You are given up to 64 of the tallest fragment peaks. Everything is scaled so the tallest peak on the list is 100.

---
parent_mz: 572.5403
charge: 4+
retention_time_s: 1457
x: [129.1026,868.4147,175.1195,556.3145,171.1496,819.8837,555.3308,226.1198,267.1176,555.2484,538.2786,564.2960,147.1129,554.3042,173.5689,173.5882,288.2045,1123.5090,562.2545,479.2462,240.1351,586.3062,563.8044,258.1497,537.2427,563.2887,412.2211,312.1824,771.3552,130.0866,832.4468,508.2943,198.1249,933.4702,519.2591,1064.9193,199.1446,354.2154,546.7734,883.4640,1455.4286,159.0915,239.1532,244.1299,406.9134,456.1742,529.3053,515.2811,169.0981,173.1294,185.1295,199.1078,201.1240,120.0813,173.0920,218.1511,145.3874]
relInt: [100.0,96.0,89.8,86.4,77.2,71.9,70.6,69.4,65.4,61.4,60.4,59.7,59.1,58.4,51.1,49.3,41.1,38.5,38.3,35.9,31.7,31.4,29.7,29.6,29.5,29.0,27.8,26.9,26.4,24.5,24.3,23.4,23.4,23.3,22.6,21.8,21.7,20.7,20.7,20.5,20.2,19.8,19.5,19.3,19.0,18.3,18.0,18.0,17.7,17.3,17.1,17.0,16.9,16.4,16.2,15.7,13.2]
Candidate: VVPQKPPPSPHPTEEEPEHR, high, 90%
PTMs: none
Mass error: -3.1 ppm
Bonds covered: 8 of 19
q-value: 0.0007
Protein: Protein OS-9 (Os9, Q8K2C7)
Taxon: Mus musculus
Explained peaks: {"868.4147": "y15++", "175.1195": "y1", "171.1496": "a2", "819.8837": "y14++", "538.2786": "y4", "1123.5090": "y9", "562.2545": "y9++", "312.1824": "y2", "771.3552": "y13++", "199.1446": "b2", "354.2154": "PQK internal"}

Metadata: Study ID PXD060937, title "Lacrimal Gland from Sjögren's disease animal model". The material is from Mus musculus. The proteins underwent trypsin digestion. The fragmentation method was HCD, and the measurements were made on Orbitrap Fusion ETD.